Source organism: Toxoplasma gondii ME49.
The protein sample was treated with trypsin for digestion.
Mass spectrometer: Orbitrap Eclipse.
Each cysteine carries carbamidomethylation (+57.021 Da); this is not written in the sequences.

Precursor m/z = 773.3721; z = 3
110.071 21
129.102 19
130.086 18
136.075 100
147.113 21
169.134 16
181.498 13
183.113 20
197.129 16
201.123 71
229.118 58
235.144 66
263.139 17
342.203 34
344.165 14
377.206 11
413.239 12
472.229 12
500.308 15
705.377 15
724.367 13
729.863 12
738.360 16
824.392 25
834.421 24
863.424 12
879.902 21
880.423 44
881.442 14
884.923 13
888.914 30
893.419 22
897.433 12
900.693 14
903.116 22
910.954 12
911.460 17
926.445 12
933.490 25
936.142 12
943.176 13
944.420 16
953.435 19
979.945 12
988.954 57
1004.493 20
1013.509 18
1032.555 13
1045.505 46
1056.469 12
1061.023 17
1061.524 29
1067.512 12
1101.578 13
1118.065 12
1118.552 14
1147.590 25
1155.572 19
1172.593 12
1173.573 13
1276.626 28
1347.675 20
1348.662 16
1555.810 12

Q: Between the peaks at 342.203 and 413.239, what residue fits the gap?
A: The spacing comes out at 71.036. That corresponds to alanine (A), residue mass 71.037.

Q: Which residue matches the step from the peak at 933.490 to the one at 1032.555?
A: The match is valine (V): gap 99.065, residue mass 99.068.

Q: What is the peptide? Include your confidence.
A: {"DLLAEEGDQAEDVVEAEKTEK": "strong"}

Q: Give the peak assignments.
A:
129.10 → y1-H2O
130.09 → y1-NH3
147.11 → y1
201.12 → a2
229.12 → b2
342.20 → b3
377.21 → y3
413.24 → b4
705.38 → y6
729.86 → y13-NH3++
738.36 → y13++
824.39 → y15++
834.42 → y7
879.90 → y16-H2O++
888.91 → y16++
933.49 → y8
944.42 → y17-H2O++
953.44 → y17++
979.95 → y18-H2O++
988.95 → y18++
1032.56 → y9
1045.51 → y19++
1147.59 → y10
1276.63 → y11
1347.68 → y12

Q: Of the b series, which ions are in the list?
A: b2, b3 and b4.

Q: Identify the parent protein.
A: Nucleolar protein 9 (TGME49_266400, S8EZ45), residues 775 to 795.

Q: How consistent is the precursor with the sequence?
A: The theoretical value, m/z 773.3676, yields a relative error of +5.9 ppm.